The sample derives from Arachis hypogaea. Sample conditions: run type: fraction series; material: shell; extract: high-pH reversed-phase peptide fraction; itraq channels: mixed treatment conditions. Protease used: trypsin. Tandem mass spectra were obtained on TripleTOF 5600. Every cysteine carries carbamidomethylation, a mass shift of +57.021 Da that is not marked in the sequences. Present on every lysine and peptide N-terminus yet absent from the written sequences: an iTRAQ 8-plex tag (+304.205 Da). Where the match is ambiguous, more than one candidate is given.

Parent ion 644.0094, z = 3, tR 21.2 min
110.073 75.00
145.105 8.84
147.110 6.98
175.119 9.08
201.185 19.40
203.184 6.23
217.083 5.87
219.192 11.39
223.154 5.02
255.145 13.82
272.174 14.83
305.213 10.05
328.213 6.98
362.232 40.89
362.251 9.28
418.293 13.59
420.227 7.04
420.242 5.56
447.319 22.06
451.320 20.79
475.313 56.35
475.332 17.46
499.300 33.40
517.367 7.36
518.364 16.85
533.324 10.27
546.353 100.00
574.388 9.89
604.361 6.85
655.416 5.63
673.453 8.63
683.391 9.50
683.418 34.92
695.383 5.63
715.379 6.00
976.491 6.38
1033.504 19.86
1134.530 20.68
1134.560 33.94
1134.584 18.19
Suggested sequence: GIAHITGGGFTDNIPR (0.99)
PTMs: only the fixed ones; Formula: C78[13C]7H136N25[15N]O25; Calculated mass: 1929.0375 Da; Mass error: -16.1 ppm; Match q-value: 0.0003; Order not shown by the fragments: G8-F10, T11-D12, N13-I14
Labelled peaks:
175.119: y1
272.174: y2
499.300: y4
715.379: y6
976.491: y9
1033.504: y10
1134.560: y11
362.232: b1
475.313: b2
546.353: b3
683.418: b4
255.145: y2-NH3
447.319: a2
518.364: a3
655.416: a4
217.083: internal-TD
110.073: immonium H
305.213: tag ion